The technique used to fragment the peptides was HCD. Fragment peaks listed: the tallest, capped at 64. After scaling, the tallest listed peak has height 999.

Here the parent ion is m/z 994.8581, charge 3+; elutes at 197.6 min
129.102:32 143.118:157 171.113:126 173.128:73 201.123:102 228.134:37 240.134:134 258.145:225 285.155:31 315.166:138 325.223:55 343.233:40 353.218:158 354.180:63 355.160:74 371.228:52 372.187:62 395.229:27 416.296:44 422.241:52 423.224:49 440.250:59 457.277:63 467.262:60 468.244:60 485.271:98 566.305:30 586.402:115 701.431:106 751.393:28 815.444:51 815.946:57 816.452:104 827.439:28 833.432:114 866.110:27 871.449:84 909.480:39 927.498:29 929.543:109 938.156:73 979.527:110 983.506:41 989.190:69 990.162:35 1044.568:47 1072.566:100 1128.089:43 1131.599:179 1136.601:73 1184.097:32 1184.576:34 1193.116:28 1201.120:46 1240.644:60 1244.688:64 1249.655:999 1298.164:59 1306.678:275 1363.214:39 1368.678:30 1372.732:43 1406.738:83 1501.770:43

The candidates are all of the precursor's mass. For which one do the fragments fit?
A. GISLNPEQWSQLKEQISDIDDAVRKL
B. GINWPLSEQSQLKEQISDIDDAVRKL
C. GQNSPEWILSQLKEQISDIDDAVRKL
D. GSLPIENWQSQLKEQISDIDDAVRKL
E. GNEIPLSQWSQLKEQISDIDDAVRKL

A; GISLNPEQWSQLKEQISDIDDAVRKL.

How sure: 99%
Labelled peaks:
ion	m/z
y21++	1249.66
y22++	1306.68
b3	258.15
y10	1131.60
b4-H2O	353.22
a2	143.12
int SLN	315.17
b3-H2O	240.13
b2	171.11
y5	586.40
y17++	979.53
y8	929.54
y6	701.43
y7	816.45
int IS	201.12
y18++	1072.57
b5	485.27
y24++	1406.74
int PEQ	355.16
y19++	1136.60
y24+++	938.16
int IS-CO	173.13
p-NH3+++	989.19
y11	1244.69
a5	457.28
y21-H2O++	1240.64
b5-H2O	467.26
b5-NH3	468.24
y22-NH3++	1298.16
y14++ isotope	815.95
b4	371.23
y14++	815.44
y9	1044.57
y20++	1201.12
y3	416.30
y13	1501.77
y12	1372.73
y19-NH3++	1128.09
a4	343.23
y23++	1363.21
int LN	228.13
y10++	566.31
y16-NH3++	927.50
y13++	751.39